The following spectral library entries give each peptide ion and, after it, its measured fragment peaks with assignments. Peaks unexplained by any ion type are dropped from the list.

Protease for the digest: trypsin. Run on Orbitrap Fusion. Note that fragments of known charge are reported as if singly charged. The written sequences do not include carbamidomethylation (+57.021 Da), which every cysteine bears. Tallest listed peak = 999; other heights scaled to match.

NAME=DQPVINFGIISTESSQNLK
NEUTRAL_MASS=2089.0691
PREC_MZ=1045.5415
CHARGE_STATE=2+
          mz    Abundance   Annotation
     120.081          113        Imm-F
     216.097          104          a2+
     227.065          214      b2-NH3+
     244.092          999          b2+
     310.212          303 internal-PVI
     341.145          238          b3+
     412.216          108          a4+
     424.257          188 internal-PVIN
     440.212          312          b4+
     535.281           93      b5-H2O+
     589.326          113          y5+
     676.361          210          y6+
     993.479          526          y9+
    1106.555          370         y10+
    1219.651          154         y11+
    1276.676          227         y12+
    1423.732          188         y13+
    1537.773          328         y14+
//
Estimated confidence: confident, 99%

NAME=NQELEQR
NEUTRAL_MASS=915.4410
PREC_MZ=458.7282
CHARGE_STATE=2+
          mz    Abundance   Annotation
     102.055          116        Imm-E
     175.119          866          y1+
     226.084          197      b2-NH3+
     303.177          551          y2+
     372.153          134          b3+
     432.220          381          y3+
     545.302          515          y4+
     674.337          999          y5+
//
Estimated confidence: confident, 99%